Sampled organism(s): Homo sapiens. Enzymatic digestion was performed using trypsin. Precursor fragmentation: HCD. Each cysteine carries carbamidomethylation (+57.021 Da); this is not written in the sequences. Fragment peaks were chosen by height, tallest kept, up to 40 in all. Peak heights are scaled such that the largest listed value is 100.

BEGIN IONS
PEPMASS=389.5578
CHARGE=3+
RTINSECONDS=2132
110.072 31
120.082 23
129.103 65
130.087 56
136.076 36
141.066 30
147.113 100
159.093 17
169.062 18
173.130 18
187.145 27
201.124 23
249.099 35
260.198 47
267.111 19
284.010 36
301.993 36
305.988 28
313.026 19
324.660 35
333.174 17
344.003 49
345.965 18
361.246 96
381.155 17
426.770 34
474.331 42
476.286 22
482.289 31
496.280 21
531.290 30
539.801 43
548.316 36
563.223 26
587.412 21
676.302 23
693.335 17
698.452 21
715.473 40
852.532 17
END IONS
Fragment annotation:
147.113  y1 +K
260.198  y2 +L
361.246  y3 +T
474.331  y4 +I
587.412  y5 +L
715.473  y6 +Q
852.532  y7 +H
426.770  y7(2+)
548.316  y9(2+) +NE
693.335  b6
129.103  y1-H2O
130.087  y1-NH3
698.452  y6-NH3
482.289  y8-H2O(2+)
539.801  y9-NH3(2+)
169.062  b2-NH3
563.223  b5-NH3
676.302  b6-NH3
249.099  int EH-H2O
267.111  int EH
381.155  int NEH
110.072  imm H
Best hit: ANEHQLITLK (confidence 99%)
Monoisotopic mass: 1165.6455 Da
Bonds covered: 8 of 9
Taxon: Homo sapiens
Residues whose order the peaks leave open: N2-E3